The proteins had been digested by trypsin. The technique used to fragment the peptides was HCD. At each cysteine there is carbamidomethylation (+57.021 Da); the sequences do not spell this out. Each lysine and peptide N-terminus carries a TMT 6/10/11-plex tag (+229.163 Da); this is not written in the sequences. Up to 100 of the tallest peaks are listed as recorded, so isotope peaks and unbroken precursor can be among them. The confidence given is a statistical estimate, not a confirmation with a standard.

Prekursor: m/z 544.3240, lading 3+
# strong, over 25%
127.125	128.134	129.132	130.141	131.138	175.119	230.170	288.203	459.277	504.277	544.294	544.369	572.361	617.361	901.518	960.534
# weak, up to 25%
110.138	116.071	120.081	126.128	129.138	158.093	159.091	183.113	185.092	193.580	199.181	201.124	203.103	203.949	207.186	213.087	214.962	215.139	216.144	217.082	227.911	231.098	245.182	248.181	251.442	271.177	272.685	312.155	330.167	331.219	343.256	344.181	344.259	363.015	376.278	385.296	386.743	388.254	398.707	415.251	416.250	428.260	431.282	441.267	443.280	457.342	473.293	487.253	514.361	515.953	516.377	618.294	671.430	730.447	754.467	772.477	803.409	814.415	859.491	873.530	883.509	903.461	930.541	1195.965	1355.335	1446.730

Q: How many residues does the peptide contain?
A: Residues: 12.

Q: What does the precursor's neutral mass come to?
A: Using (m/z − 1.00728) × 3, the mass is 1629.950 Da.

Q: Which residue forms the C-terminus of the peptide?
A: Arginine, written R.

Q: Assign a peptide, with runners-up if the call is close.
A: TQIVTEIISEIR, 99%

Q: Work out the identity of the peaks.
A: 175.119 [y1], 288.203 [y2], 504.277 [y4], 617.361 [y5], 730.447 [y6], 859.491 [y7], 960.534 [y8], 331.219 [b1], 459.277 [b2], 572.361 [b3], 671.430 [b4], 772.477 [b5], 901.518 [b6], 158.093 [y1-NH3], 271.177 [y2-NH3], 487.253 [y4-NH3], 441.267 [b2-H2O], 754.467 [b5-H2O], 883.509 [b6-H2O], 431.282 [a2], 873.530 [a6], 183.113 [internal-VT-H2O], 201.124 [internal-VT], 203.103 [internal-TE-CO], 213.087 [internal-TE-H2O], 217.082 [internal-SE], 231.098 [internal-TE], 312.155 [internal-VTE-H2O], 330.167 [internal-VTE], 344.181 [internal-TEI], 230.170 [tag ion], 126.128 [tag reporter], 127.125 [tag reporter], 128.134 [tag reporter], 129.132 [tag reporter], 129.138 [tag reporter], 130.141 [tag reporter], 131.138 [tag reporter]